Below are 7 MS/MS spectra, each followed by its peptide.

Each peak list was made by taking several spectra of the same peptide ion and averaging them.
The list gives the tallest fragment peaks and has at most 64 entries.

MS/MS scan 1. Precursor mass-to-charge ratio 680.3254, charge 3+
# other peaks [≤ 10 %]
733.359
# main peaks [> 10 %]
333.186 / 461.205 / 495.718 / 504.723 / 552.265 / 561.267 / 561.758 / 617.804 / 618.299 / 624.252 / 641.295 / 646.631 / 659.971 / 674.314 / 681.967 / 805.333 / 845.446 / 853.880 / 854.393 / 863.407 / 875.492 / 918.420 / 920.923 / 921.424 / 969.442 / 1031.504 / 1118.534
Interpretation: TPDGGWGLHSIINENDWK (confidence 0.90)
Residues the ladder does not order: G4-H9, N13-D16, W17-K18
Explained peaks:
y2 333.186
y6 805.333
y7 918.420
y8 1031.504
y9 1118.534
y15++ 863.407
y16++ 920.923
y17++ 969.442
y17+++ 646.631
b9 921.424
b9++ 461.205
b10++ 504.723
b11++ 561.267
b12++ 617.804
b16++ 853.880
y15-H2O++ 854.393
b10-H2O++ 495.718
b11-H2O++ 552.265
precursor-H2O+++ 674.314
b12++ 13C 618.299

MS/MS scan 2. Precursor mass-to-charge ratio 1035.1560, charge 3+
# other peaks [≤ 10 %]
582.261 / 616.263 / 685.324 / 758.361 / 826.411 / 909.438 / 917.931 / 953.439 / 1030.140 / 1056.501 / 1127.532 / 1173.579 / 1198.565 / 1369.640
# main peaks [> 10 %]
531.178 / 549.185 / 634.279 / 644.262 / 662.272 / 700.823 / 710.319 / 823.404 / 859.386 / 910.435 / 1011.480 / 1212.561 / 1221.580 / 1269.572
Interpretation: SSVC(cam)DIPPTGLAMASTFVGNSTSIQEMFR (confidence 0.90)
Residues the ladder does not order: S1-D5, P7-L11, M13-T16, F17-V18, N20-S21, E26-R29
Explained peaks:
y4 582.261
y5 710.319
y6 823.404
y7 910.435
y8 1011.480
y10 1212.561
y11 1269.572
y13++ 758.361
y17++ 953.439
y23++ 1221.580
b5 549.185
b6 662.272
b11 1127.532
b12 1198.565
b5-H2O 531.178
b6-H2O 644.262
a6 634.279

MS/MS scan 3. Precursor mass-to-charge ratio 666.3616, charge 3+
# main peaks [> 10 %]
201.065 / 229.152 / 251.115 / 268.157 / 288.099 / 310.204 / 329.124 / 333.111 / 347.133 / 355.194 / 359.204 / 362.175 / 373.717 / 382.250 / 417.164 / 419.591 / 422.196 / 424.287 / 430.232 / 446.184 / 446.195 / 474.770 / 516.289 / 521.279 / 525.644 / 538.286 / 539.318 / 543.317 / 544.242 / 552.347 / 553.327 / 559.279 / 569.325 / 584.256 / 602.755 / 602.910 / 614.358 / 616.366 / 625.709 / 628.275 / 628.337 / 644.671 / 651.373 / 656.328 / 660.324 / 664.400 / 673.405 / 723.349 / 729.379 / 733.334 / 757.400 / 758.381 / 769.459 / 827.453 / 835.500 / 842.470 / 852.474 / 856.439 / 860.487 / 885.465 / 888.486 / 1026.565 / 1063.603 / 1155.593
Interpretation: QAAPAVIFIDELDAIAPSR (confidence 0.99)
Residues the ladder does not order: Q1-V6, F8-D10, P17-R19
Explained peaks:
y3 359.204
y4 430.232
y5 543.317
y6 614.358
y7 729.379
y8 842.470
b6 538.286
b7 651.373
b10 1026.565
b11 1155.593
b5-NH3 422.196
b6-NH3 521.279

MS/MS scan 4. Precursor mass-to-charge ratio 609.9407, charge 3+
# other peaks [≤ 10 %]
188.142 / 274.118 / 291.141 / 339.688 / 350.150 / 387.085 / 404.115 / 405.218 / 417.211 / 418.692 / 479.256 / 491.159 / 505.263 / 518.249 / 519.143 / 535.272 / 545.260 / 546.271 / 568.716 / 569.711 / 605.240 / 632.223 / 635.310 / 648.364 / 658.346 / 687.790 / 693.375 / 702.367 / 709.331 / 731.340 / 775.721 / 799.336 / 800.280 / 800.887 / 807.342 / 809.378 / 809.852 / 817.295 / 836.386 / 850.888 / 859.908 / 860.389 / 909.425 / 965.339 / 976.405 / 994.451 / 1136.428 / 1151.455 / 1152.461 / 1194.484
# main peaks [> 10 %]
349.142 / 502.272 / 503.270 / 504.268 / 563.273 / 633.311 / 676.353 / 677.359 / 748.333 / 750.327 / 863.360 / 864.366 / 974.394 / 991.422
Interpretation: TIYGQLC(cam)Q(deam)DDMPMVR (confidence 0.99)
Residues the ladder does not order: T1-I2, Y3-Q5, M13-R15
Explained peaks:
y3 405.218
y4 502.272
y5 633.311
y6 748.333
y7 863.360
y13++ 807.342
b5 563.273
b6 676.353
b7 836.386
y8-H2O 974.394
b4-H2O 417.211
b5-H2O 545.260
b6-H2O 658.346
a5 535.272
a6 648.364
int(LC(cam)) 274.118
int(YGQ) 349.142
int(YGQ) 13C 350.150
y4 13C 503.270
b5-H2O 13C 546.271
y7 13C 864.366

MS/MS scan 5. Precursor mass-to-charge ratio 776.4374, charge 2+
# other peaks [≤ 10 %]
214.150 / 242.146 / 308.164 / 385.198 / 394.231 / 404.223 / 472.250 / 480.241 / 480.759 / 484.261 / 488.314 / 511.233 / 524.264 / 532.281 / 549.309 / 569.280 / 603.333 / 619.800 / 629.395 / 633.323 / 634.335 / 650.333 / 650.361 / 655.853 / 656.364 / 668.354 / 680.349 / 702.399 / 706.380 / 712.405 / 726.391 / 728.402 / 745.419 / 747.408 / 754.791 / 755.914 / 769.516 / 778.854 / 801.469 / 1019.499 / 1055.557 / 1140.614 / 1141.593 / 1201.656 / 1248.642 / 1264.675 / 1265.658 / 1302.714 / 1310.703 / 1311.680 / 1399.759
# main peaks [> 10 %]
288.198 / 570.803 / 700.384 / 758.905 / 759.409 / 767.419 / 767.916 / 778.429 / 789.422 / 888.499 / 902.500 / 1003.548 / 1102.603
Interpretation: QLGLHTLC(cam)LLDIR (confidence 0.99)
Residues the ladder does not order: G3-L4, L9-D11, I12-R13
Explained peaks:
y2 288.198
y5 629.395
y6 789.422
y7 902.500
y8 1003.548
y9 1140.614
y9++ 570.803
y11 1310.703
y11++ 655.853
y12++ 712.405
b2 242.146
b5 549.309
b6 650.361
b11 1264.675
b4-H2O 394.231
b5-NH3 532.281
b6-NH3 633.323
b7-H2O 745.419
b9-NH3 1019.499
b12-H2O++ 680.349
a2 214.150
precursor-H2O++ 767.419
precursor-NH3++ 767.916
int(GLH) 308.164
y11++ 13C 656.364
b11 13C 1265.658

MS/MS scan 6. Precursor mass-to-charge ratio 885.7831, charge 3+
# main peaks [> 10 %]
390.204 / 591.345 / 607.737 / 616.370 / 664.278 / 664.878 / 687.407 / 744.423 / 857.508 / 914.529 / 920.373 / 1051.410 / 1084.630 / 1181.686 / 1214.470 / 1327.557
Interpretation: SGYANQANNMYLFPGIGLGALLSGAR (confidence 0.90)
Residues the ladder does not order: S1-N9, G15-I16, S23-R26
Explained peaks:
y4 390.204
y6 616.370
y7 687.407
y8 744.423
y9 857.508
y10 914.529
y12 1084.630
y13 1181.686
y13++ 591.345
y14++ 664.878
b9 920.373
b10 1051.410
b11 1214.470
b12 1327.557

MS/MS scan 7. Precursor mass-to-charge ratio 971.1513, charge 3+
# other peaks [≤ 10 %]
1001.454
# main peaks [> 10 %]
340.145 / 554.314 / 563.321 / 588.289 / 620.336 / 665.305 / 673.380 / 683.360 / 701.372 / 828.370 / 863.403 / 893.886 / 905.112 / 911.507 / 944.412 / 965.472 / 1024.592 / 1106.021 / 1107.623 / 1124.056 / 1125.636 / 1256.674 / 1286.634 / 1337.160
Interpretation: TGSITQIPILTMPNDDITHPTPDLTGY (confidence 0.90)
Residues the ladder does not order: T1-Q6, P8-I9, P13-H19, P20-T21, P22-L24, G26-Y27
Explained peaks:
y3 340.145
y6 665.305
y8 863.403
y15++ 828.370
y16++ 893.886
y17++ 944.412
y20++ 1106.021
b6 588.289
b7 701.372
b9 911.507
b10 1024.592
b11 1125.636
b12 1256.674
b21++ 1124.056
b24++ 1286.634
b25++ 1337.160
b7-H2O 683.360
b11-H2O 1107.623
a7 673.380

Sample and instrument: The sample material stems from Zea mays. MS/MS fragmentation: CID.